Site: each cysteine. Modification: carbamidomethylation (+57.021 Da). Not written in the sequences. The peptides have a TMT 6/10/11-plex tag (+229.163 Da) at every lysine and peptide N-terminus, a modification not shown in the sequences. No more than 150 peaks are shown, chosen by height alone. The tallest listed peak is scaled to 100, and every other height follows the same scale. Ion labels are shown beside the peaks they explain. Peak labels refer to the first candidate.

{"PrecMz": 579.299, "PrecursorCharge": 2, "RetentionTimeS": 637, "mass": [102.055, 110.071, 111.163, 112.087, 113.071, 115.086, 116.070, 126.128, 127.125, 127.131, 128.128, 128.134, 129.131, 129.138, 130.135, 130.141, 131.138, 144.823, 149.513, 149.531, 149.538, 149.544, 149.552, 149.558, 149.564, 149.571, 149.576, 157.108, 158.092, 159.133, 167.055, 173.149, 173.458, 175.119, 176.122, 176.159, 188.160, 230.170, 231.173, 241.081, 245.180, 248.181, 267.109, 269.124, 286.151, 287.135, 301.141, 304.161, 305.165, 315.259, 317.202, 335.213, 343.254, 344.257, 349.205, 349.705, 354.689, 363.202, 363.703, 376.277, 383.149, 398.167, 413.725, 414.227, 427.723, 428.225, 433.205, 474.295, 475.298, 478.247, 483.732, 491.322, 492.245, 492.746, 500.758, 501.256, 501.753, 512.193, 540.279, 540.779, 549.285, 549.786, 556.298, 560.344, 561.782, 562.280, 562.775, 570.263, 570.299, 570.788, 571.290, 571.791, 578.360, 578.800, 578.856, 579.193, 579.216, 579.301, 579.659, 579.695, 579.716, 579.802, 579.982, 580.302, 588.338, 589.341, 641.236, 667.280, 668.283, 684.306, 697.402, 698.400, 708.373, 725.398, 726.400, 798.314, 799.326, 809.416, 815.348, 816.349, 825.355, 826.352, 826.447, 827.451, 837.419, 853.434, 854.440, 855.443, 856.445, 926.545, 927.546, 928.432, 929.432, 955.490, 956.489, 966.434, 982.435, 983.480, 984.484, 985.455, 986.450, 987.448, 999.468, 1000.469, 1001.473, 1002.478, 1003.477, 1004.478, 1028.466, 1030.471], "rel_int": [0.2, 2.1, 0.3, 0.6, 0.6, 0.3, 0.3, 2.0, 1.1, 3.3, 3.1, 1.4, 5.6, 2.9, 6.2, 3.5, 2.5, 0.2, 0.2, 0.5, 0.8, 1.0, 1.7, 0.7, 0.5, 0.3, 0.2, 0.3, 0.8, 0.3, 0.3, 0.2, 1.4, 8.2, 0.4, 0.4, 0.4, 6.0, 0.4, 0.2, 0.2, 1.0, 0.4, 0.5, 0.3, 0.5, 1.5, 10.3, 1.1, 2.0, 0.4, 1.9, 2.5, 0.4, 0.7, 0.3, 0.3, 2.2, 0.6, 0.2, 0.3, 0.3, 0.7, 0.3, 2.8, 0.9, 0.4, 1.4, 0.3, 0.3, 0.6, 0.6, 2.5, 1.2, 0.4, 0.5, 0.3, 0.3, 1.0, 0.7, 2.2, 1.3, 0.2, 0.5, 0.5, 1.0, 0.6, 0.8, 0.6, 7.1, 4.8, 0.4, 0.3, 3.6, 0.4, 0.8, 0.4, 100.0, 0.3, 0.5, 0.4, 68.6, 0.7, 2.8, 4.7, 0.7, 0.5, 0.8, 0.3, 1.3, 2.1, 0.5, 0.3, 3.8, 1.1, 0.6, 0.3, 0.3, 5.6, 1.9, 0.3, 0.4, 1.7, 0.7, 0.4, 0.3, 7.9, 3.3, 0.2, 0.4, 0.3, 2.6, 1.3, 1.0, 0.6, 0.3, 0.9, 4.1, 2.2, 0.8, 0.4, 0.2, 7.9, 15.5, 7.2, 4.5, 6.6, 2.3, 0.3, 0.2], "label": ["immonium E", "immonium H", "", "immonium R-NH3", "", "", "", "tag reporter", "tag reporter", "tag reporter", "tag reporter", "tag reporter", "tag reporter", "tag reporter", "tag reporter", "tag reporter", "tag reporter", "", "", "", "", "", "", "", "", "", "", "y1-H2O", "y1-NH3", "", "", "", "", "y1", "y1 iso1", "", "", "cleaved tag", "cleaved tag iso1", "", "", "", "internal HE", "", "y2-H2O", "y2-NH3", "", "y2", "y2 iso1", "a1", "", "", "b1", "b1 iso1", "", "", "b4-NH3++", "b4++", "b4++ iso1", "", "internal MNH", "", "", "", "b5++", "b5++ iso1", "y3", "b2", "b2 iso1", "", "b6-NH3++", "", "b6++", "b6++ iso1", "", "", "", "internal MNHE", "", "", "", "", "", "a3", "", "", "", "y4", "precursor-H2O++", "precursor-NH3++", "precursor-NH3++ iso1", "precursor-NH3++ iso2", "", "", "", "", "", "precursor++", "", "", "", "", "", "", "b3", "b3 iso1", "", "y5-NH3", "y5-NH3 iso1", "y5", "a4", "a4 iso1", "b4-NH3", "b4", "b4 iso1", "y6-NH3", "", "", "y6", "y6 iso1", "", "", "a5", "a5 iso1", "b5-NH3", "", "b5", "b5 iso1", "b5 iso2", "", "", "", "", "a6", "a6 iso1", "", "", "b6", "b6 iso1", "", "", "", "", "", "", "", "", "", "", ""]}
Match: IMNHEER
Reliability: almost certain
Close rivals: none
Modifications: only the fixed ones
Formula: C45[13C]4H81N14[15N]O15S
Calculated monoisotopic mass: 1156.5862 Da
Bonds covered: 6 of 6
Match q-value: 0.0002
Protein match: Serine/threonine-protein kinase MRCK beta (CDC42BPB, Q9Y5S2)
Precursor neutral mass: 1156.583 Da

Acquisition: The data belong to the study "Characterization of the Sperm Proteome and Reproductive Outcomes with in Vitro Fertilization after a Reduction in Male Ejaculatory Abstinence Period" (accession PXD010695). Species: Homo sapiens. Sample details: material: sperm from semen; clinical group: normal. Proteolytic enzyme: trypsin. Spectra were recorded on Orbitrap Fusion using HCD fragmentation.